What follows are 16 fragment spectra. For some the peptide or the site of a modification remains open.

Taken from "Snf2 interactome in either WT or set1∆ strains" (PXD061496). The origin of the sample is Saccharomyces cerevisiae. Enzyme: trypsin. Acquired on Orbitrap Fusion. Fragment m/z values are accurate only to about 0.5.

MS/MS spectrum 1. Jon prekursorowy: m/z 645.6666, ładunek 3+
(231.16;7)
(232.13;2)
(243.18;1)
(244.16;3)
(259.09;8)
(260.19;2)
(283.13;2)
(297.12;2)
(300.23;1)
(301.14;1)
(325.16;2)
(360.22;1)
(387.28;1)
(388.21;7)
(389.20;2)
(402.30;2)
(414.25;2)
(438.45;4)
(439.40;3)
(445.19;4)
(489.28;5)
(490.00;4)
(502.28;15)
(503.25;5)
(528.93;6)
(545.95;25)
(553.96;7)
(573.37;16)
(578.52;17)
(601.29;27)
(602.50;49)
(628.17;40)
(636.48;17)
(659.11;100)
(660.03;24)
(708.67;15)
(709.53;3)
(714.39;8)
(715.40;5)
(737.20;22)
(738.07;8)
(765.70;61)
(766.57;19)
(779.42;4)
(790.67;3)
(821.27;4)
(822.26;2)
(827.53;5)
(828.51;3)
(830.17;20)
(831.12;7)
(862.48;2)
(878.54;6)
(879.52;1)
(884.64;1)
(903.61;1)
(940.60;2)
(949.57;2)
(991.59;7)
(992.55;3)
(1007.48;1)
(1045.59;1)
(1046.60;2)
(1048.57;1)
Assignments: 659.11 y11 2+, 765.70 y14 2+, 602.50 y10 2+, 601.29 b6-H2O, 545.95 y9 2+, 737.20 y13 2+, 830.17 y15 2+, 502.28 b5-H2O, 708.67 y12 2+, 259.09 b2-H2O, 714.39 b7-H2O, 231.16 y2-NH3, 388.21 b3-H2O, 489.28 y8 2+, 827.53 b8-H2O, 503.25 b5-H2O iso1, 445.19 b4-H2O, 828.51 b8-H2O iso1, 414.25 b8-H2O 2+, 389.20 b3-H2O iso1
Interpretation: EFEGGVIIITH[+57.0215]SAEFTK 45%; alternatively EFEGGVIIITHSAE[+57.0215]FTK 25%
The peaks do not settle the modification site.
Observed mass: 1933.978 Da

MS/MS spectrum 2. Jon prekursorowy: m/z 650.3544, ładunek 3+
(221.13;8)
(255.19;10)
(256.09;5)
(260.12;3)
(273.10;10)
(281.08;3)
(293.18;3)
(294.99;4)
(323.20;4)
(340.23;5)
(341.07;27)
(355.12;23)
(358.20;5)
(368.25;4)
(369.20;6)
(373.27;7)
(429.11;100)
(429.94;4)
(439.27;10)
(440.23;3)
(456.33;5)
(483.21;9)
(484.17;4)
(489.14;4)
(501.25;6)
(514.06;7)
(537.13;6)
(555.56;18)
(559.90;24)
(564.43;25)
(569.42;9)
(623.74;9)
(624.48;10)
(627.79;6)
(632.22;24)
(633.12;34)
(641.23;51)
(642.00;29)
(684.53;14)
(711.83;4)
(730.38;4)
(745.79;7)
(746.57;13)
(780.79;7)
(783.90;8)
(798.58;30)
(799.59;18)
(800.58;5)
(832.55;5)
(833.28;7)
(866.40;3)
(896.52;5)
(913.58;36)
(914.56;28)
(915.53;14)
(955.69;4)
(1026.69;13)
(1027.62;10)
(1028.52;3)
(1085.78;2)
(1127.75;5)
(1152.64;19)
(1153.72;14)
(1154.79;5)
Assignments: no ion series assigned
Interpretation: unassigned
Observed mass: 1948.041 Da

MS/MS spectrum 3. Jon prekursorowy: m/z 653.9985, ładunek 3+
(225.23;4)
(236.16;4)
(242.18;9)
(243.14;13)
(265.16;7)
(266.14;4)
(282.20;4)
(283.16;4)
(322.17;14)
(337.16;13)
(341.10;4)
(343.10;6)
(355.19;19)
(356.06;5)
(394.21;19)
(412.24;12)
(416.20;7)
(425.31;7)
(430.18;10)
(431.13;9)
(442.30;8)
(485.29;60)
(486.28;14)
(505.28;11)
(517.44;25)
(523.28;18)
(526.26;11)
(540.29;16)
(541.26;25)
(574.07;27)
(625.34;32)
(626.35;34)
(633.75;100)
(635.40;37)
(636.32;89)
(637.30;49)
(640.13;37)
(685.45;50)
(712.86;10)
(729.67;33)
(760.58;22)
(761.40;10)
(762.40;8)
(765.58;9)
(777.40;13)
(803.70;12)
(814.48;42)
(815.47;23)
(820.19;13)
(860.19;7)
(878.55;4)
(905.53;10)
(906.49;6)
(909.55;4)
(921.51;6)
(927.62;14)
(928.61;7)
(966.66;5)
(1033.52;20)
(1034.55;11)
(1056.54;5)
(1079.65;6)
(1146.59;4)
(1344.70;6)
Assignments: 485.29 y3, 685.45 y5, 814.48 y6, 729.67 b12-H2O 2+, 574.07 b9 2+, 517.44 b8 2+, 815.47 y6 iso1, 1033.52 b8, 355.19 b3, 322.17 y2, 927.62 y7, 486.28 y3 iso1, 243.14 y3 2+, 820.19 b13 2+, 337.16 b3-H2O, 777.40 b6, 803.70 y12 2+, 1034.55 b8 iso1, 905.53 b7, 242.18 b2, 442.30 b4, 425.31 b4-NH3, 928.61 y7 iso1, 860.19 y13 2+, 906.49 b7 iso1, 1344.70 b11-H2O, 356.06 b3 iso1, 1146.59 b9, 225.23 b2-NH3, 909.55 y7-H2O
Interpretation: LQISD[+57.0215]YQQLESIYFR 70%
Observed mass: 1958.974 Da

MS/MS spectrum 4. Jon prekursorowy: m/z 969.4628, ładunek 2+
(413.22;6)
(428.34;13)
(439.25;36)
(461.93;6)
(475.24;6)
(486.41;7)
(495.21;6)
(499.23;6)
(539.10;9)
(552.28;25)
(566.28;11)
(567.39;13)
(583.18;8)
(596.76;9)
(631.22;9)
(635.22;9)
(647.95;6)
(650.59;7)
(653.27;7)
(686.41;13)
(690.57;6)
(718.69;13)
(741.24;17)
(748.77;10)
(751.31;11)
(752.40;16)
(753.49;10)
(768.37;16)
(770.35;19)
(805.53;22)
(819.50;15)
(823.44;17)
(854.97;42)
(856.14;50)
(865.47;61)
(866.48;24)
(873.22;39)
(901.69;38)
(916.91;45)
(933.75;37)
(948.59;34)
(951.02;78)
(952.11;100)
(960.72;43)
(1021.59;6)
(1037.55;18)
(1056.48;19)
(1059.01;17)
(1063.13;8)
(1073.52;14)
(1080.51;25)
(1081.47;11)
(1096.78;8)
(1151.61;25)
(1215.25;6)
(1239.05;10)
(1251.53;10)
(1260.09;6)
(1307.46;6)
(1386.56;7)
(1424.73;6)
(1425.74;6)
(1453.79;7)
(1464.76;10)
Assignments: 865.47 y8, 960.72 parent-H2O 2+, 439.25 y4, 1151.61 y11, 552.28 y5, 1080.51 y10, 866.48 y8 iso1, 770.35 b8-NH3, 1056.48 b11-NH3, 768.37 y7, 1073.52 b11, 567.39 y11-H2O 2+, 1081.47 y10 iso1, 583.18 b6-H2O, 1386.56 b14, 486.41 a5, 1425.74 y14 iso1, 1424.73 y14, 413.22 b4
Interpretation: QLGNTSSVANTPSEIPDAH 90%
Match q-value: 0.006
Taxon: Saccharomyces cerevisiae
Observed mass: 1936.911 Da
Residues whose order the peaks leave open: Q1-N4, S6-V8, N10-T11, S13-E14, P16-H19

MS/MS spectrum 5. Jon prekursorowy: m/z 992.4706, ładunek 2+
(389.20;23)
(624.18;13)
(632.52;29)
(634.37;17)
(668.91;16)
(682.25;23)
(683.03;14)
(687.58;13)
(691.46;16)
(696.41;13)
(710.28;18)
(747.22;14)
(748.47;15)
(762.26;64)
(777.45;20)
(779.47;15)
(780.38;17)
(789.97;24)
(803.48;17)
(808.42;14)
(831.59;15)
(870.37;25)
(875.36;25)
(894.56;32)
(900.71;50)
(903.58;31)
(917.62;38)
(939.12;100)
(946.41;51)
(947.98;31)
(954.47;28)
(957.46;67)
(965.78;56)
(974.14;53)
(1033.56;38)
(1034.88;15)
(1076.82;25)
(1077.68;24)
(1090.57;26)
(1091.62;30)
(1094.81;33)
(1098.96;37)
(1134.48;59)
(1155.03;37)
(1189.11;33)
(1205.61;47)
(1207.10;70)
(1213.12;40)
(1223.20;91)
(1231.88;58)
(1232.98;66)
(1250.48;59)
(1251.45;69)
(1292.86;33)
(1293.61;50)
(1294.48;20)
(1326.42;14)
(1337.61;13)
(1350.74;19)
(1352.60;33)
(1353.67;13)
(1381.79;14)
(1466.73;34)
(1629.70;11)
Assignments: 762.26 y6, 946.41 y8, 900.71 y16 2+, 1205.61 y11, 1033.56 y9, 1466.73 y13, 1352.60 y12, 894.56 b8, 1091.62 b11-H2O, 632.52 b6, 1090.57 y10, 875.36 y7, 779.47 b7, 1353.67 y12 iso1, 1629.70 y14
Interpretation: ALLGYNFDGSAIEDDDIR 99%
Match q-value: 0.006
Taxon: Saccharomyces cerevisiae
Observed mass: 1982.927 Da
Residues whose order the peaks leave open: A1-L2, L3-G4, E13-R18

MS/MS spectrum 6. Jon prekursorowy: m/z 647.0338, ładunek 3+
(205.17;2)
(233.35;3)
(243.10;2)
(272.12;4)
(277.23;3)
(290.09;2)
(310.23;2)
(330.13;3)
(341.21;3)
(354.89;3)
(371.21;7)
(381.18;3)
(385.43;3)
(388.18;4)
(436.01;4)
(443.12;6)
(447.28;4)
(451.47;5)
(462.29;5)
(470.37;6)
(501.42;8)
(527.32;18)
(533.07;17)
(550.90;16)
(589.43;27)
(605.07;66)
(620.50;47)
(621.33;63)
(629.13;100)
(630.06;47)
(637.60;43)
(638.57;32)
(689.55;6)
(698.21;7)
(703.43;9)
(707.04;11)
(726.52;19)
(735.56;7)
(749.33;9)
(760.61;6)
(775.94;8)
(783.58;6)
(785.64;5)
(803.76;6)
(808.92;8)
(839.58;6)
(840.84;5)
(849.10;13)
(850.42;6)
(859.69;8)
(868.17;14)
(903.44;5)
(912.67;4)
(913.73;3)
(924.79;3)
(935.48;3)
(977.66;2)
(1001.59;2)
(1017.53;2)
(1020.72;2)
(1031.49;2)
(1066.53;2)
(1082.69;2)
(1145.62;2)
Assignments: 589.43 b16 3+, 726.52 y7, 527.32 y5, 550.90 b9 2+, 707.04 b12 2+, 775.94 b14-H2O 2+, 501.42 b8 2+, 371.21 y3, 735.56 b13 2+, 470.37 y4, 839.58 y8, 462.29 b3-H2O, 272.12 y2, 1001.59 b8
Interpretation: EH[+57.0215]RPPIDVVIQAGVVPR 40%; alternatively E[+57.0215]HRPPIDVVIQAGVVPR 25%; alternatively [+57.0215]-EHRPPIDVVIQAGVVPR 5%
The peaks do not settle the modification site.
Observed mass: 1938.080 Da

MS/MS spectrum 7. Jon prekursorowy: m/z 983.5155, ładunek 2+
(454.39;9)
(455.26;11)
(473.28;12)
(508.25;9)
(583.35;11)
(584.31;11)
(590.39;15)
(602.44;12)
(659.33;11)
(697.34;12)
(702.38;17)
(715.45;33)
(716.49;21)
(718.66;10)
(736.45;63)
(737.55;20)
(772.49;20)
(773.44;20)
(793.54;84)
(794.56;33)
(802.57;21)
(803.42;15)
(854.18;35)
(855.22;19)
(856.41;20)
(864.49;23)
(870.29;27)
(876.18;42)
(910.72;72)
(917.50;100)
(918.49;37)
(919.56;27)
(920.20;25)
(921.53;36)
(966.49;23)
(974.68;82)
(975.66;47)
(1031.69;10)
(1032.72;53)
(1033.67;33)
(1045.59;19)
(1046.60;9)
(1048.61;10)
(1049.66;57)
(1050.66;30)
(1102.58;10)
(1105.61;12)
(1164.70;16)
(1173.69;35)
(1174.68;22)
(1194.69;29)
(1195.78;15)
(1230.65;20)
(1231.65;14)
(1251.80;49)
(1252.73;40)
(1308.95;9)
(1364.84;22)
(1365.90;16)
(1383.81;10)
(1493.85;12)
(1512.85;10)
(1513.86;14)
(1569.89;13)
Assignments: 917.50 b8, 793.54 y6, 974.68 parent-H2O 2+, 910.72 b15 2+, 1049.66 y8, 1251.80 y10, 876.18 y14 2+, 1252.73 y10 iso1, 918.49 b8 iso1, 921.53 y7, 854.18 b14 2+, 1173.69 b10, 794.56 y6 iso1, 715.45 b6, 1050.66 y8 iso1, 1364.84 y11, 1174.68 b10 iso1, 802.57 b7, 1045.59 b9, 1365.90 y11 iso1, 1164.70 y9, 602.44 b5, 473.28 b4, 1493.85 y12, 697.34 b6-H2O, 583.35 y4, 455.26 b4-H2O, 1383.81 b12, 1031.69 y8-H2O, 1512.85 b13, 1046.60 b9 iso1, 454.39 y3
Interpretation: SQKEEISDQKPIEH[+57.0215]IK 55%; alternatively SQKEEISDQKPIE[+57.0215]HIK 15%
The peaks do not settle the modification site.
Observed mass: 1965.016 Da

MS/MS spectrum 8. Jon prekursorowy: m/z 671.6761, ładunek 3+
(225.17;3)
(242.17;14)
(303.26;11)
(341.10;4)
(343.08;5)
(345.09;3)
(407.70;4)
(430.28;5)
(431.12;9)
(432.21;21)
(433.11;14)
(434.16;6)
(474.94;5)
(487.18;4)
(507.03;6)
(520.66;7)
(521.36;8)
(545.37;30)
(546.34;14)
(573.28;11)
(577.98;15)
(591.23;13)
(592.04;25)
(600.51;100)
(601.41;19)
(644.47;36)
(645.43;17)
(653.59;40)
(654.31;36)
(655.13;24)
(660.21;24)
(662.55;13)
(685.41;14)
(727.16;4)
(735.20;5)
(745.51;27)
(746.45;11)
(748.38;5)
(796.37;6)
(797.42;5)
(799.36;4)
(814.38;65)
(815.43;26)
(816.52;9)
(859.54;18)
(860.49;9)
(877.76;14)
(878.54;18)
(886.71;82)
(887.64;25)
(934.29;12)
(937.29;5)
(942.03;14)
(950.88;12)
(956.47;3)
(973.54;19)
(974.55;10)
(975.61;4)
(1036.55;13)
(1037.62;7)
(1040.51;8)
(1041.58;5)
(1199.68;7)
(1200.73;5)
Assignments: 600.51 y11 2+, 886.71 y15 2+, 814.38 b6, 644.47 y6, 545.37 y5, 745.51 y7, 815.43 b6 iso1, 432.21 y4, 973.54 y9, 859.54 y8, 645.43 y6 iso1, 577.98 b9 2+, 242.17 b2, 685.41 b5, 546.34 y5 iso1, 950.88 y16 2+, 934.29 b16 2+, 746.45 y7 iso1, 303.26 y3, 974.55 y9 iso1, 860.49 y8 iso1, 1040.51 b8, 1199.68 y11, 796.37 b6-H2O, 1200.73 y11 iso1, 1041.58 b8 iso1, 430.28 y8 2+, 487.18 y9 2+, 407.70 b6 2+, 225.17 b2-NH3
Interpretation: IQKE[+57.0215]EEPENNTVIEGVK 20%; alternatively IQKEE[+57.0215]EPENNTVIEGVK 20%; alternatively IQKEEE[+57.0215]PENNTVIEGVK 20%; alternatively IQK[+57.0215]EEEPENNTVIEGVK 5%
The peaks do not settle the modification site.
Observed mass: 2012.006 Da

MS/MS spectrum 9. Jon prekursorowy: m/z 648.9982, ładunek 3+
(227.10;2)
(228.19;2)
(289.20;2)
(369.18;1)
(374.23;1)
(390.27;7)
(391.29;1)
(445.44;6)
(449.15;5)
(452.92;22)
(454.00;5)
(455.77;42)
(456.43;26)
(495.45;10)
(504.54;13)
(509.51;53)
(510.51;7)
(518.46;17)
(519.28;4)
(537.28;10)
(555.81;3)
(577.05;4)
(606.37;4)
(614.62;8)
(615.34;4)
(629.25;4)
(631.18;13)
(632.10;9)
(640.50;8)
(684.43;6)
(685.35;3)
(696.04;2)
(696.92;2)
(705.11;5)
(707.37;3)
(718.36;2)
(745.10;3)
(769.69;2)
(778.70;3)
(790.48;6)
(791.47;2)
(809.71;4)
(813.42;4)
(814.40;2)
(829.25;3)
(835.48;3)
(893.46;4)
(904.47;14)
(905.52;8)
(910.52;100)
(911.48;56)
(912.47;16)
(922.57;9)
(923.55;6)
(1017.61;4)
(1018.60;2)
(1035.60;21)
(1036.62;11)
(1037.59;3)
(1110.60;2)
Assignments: 910.52 y7, 911.48 y7 iso1, 509.51 b9-H2O 2+, 455.77 y7 2+, 452.92 b8-H2O 2+, 1035.60 b9, 518.46 b9 2+, 904.47 b8-H2O, 631.18 b11 2+, 1036.62 b9 iso1, 537.28 y4, 922.57 b8, 390.27 y3, 684.43 y5, 790.48 y13 2+, 923.55 b8 iso1, 705.11 b12 2+, 1017.61 b9-H2O, 813.42 y6, 555.81 y9 2+, 707.37 b6, 685.35 y5 iso1, 835.48 b7, 289.20 y2, 1110.60 y9, 814.40 y6 iso1, 391.29 y3 iso1
Interpretation: [+27.9949]-IHSIEVQSLPEFFTNR 50%; alternatively IHS[+27.9949]IEVQSLPEFFTNR 40%
The peaks do not settle the modification site.
Taxon: Saccharomyces cerevisiae
Observed mass: 1943.973 Da

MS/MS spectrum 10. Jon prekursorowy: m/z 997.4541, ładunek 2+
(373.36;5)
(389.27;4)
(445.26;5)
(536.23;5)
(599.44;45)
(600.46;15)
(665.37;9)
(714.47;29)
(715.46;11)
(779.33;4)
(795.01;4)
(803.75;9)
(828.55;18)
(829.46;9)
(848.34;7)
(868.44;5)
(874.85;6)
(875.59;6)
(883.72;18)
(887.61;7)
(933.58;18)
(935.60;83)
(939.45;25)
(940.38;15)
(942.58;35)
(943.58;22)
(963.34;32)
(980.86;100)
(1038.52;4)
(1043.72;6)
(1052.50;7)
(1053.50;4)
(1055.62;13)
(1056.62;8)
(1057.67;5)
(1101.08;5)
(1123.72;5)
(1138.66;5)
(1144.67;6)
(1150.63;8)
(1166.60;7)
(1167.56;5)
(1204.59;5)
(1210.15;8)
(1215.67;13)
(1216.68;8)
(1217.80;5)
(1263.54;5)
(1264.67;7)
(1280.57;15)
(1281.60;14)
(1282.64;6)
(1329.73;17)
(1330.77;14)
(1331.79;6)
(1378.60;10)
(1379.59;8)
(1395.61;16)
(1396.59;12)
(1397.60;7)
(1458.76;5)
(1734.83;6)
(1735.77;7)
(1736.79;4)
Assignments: 599.44 y5, 942.58 y8, 714.47 y6, 939.45 b7, 943.58 y8 iso1, 828.55 y7, 883.72 y14 2+, 1329.73 y11, 1395.61 b11, 600.46 y5 iso1, 1280.57 b10, 940.38 b7 iso1, 1330.77 y11 iso1, 1281.60 b10 iso1, 1055.62 y9, 1215.67 y10, 1396.59 b11 iso1, 715.46 y6 iso1, 1378.60 b11-NH3, 803.75 y13 2+, 829.46 y7 iso1, 665.37 b5, 1056.62 y9 iso1, 1216.68 y10 iso1, 1379.59 b11-NH3 iso1, 1052.50 b8, 1735.77 b14 iso1, 1166.60 b9, 1734.83 b14, 1167.56 b9 iso1, 1263.54 b10-NH3, 373.36 y3, 536.23 b4, 1458.76 y12, 1053.50 b8 iso1, 779.33 b6, 389.27 b3, 1038.52 y9-NH3
Interpretation: [+27.9949]-SIC[+57.0215]FENC[+57.0215]LNNDPEILK 60%; alternatively S[+27.9949]IC[+57.0215]FENC[+57.0215]LNNDPEILK 30%
The peaks do not settle the modification site.
Taxon: Saccharomyces cerevisiae
Observed mass: 1992.894 Da

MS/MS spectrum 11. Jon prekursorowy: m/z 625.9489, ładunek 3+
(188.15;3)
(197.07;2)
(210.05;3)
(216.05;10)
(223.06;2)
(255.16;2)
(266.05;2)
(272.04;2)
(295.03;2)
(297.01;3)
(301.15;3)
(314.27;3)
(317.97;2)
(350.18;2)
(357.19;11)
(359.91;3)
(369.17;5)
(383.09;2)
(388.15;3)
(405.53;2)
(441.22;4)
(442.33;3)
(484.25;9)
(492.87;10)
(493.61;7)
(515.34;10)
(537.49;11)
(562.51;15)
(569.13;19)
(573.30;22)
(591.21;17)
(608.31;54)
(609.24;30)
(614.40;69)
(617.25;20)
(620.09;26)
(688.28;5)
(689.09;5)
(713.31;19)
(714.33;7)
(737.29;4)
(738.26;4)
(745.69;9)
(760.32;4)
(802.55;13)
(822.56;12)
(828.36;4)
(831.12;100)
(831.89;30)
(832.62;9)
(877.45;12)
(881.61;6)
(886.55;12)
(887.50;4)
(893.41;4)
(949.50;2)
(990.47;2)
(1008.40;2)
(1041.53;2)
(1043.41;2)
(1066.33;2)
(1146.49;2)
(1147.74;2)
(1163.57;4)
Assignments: 831.12 y14 2+, 614.40 b6, 608.31 y5-H2O, 620.09 parent-H2O 3+, 573.30 b10-H2O 2+, 617.25 b11-NH3 2+ or b11-H2O 2+, 713.31 y6, 802.55 y13 2+, 357.19 y6 2+, 216.05 b2, 492.87 y8 2+, 745.69 y12 2+, 714.33 y6 iso1, 881.61 y15 2+, 688.28 y11 2+, 369.17 b4-H2O, 828.36 y7, 760.32 b7-NH3, 1163.57 b10, 188.15 a2, 255.16 b3-H2O, 1146.49 b10-NH3, 266.05 y2-H2O
Interpretation: NTGNNLYDRN[+0.9840]SNNNHK 70%; alternatively NTGNNLYDRNSNNN[+0.9840]HK 10%; alternatively NTGNNLYDRNSNN[+0.9840]NHK 10%; alternatively NTGNNLYDRNSN[+0.9840]NNHK 5%
The peaks do not settle the modification site.
Taxon: Saccharomyces cerevisiae
Observed mass: 1874.825 Da

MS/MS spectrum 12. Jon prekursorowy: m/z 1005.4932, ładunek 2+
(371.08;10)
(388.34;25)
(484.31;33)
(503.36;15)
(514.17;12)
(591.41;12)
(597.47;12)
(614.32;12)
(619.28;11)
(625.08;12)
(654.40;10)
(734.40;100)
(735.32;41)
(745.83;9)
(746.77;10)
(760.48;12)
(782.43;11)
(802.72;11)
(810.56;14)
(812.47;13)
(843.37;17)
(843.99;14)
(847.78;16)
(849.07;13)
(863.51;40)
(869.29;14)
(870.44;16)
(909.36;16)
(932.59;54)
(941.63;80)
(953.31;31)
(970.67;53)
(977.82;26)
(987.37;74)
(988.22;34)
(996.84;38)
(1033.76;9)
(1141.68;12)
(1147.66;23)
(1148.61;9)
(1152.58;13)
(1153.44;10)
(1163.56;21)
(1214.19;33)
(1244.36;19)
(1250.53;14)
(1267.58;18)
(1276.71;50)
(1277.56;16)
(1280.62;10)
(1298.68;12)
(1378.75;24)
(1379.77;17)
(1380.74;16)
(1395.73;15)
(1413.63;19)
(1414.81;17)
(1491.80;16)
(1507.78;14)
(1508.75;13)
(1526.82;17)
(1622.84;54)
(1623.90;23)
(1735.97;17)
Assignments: no ion series assigned
Interpretation: no reliable match
Observed mass: 2008.972 Da

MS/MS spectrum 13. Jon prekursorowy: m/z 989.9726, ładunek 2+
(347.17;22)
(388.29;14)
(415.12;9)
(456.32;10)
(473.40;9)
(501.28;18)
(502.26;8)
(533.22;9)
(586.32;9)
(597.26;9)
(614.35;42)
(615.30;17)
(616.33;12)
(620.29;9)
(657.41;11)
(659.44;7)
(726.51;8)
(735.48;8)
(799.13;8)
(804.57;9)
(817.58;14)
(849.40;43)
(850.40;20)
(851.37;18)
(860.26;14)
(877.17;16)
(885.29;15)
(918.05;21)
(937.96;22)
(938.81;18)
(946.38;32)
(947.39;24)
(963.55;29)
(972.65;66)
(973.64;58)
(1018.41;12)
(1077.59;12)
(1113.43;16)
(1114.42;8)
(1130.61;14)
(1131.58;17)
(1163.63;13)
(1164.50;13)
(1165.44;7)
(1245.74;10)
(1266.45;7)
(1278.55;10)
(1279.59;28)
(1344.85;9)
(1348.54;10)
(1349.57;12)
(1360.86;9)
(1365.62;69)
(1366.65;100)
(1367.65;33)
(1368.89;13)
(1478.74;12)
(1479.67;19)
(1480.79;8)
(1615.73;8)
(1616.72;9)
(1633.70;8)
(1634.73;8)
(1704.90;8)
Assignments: 1365.62 y13, 849.40 y8, 614.35 b5, 347.17 y3, 850.40 y8 iso1, 501.28 b4, 615.30 b5 iso1, 1130.61 b10, 388.29 b3, 1163.63 y11, 1478.74 y14, 1278.55 y12, 533.22 y5, 586.32 a5, 620.29 y6, 1616.72 b15-NH3 iso1, 597.26 b5-NH3, 1615.73 b15-NH3, 735.48 y7, 502.26 b4 iso1
Interpretation: C[+57.0215]LNLISDSNINN[+0.9840]SSVAEK 50%; alternatively C[+57.0215]LNLISDSNIN[+0.9840]NSSVAEK 35%; alternatively C[+57.0215]LNLISDSN[+0.9840]INNSSVAEK 15%
The peaks do not settle the modification site.
Taxon: Saccharomyces cerevisiae
Observed mass: 1977.931 Da

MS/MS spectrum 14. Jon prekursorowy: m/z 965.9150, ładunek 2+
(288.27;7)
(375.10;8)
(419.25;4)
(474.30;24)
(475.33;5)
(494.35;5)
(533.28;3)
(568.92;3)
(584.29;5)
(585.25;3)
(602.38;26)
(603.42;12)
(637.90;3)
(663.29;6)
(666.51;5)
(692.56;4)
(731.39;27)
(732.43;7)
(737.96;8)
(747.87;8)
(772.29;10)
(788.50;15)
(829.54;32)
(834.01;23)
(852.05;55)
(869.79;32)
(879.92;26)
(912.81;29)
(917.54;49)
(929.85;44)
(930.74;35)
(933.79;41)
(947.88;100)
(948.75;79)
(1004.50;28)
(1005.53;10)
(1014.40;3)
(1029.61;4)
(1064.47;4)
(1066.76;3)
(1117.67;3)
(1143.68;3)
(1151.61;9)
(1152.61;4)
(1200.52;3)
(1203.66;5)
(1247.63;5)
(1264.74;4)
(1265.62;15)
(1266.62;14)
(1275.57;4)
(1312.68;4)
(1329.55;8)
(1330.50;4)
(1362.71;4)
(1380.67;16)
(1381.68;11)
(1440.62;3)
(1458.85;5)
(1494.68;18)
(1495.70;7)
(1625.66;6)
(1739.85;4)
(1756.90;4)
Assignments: 917.54 y6, 829.54 y12 2+, 1004.50 y7, 731.39 y5, 602.38 y4, 879.92 y13 2+, 474.30 y3, 1494.68 y11, 1380.67 y10, 1265.62 y9, 1266.62 y9 iso1, 603.42 y4 iso1, 1381.68 y10 iso1, 1005.53 y7 iso1, 1151.61 y8, 747.87 y11 2+, 1329.55 b11, 1495.70 y11 iso1, 288.27 y2, 732.43 y5 iso1, 1625.66 b13-H2O, 475.33 y3 iso1, 584.29 y4-H2O, 1247.63 y9-H2O, 1152.61 y8 iso1, 419.25 b4-H2O, 1362.71 y10-H2O, 1756.90 b14, 1739.85 b14-NH3, 1330.50 b11 iso1, 1200.52 b10, 1440.62 b12-NH3, 1014.40 b9, 533.28 b5-H2O
Interpretation: TATYNDNM[+15.9949]SE[+57.0215]EQWLR 55%; alternatively TATYNDNM[+15.9949]SEE[+57.0215]QWLR 20%
The peaks do not settle the modification site.
Observed mass: 1929.815 Da

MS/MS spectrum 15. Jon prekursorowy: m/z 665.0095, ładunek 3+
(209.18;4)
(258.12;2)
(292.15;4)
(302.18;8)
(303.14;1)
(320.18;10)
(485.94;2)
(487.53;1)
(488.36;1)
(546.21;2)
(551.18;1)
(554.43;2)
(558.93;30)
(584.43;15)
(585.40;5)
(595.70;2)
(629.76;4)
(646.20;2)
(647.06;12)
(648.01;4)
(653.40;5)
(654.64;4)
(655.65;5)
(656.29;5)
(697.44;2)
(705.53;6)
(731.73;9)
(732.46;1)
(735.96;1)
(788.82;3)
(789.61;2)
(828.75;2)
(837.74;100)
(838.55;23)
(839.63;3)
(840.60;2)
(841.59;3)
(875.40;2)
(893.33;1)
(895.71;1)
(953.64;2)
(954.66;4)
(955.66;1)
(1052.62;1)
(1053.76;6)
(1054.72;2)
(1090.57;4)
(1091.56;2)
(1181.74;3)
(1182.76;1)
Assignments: 837.74 y16 2+, 558.93 y16 3+, 584.43 y6, 320.18 b2, 731.73 y14 2+, 302.18 b2-H2O, 705.53 b12 2+, 585.40 y6 iso1, 653.40 y12 2+, 1090.57 y10-NH3, 292.15 a2, 554.43 y10 2+, 1091.56 y10-NH3 iso1
Interpretation: [+27.9949]-YQPDGVVVHRDDPALVGK 80%
Observed mass: 1992.007 Da

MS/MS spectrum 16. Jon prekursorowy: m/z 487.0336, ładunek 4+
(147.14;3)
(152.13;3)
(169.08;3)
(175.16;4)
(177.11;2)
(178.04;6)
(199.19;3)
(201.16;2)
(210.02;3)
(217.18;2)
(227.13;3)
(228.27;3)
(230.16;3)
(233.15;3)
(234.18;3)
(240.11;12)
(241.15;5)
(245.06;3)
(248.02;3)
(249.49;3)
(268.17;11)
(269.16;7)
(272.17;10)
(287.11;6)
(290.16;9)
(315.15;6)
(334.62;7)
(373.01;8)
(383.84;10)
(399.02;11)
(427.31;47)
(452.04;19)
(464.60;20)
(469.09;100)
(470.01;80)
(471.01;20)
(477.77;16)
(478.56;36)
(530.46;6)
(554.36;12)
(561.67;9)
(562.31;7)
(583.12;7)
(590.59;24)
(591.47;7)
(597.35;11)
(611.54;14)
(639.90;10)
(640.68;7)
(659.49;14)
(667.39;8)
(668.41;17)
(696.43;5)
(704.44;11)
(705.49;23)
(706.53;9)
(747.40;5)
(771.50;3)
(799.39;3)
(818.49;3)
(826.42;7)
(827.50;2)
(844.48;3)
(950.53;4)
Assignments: 427.31 y11 3+, 590.59 y10 2+, 705.49 y5-H2O, 240.11 b2-NH3, 554.36 b5, 383.84 b7 2+, 639.90 y11 2+, 706.53 y5-H2O iso1, 561.67 y9 2+, 667.39 b6, 696.43 y12 2+, 147.14 y1
Interpretation: KQPSILVGGTLKD[+57.0215]YQIK 55%; alternatively KQPSILVGGTLK[+57.0215]DYQIK 5%
The peaks do not settle the modification site.
Observed mass: 1944.105 Da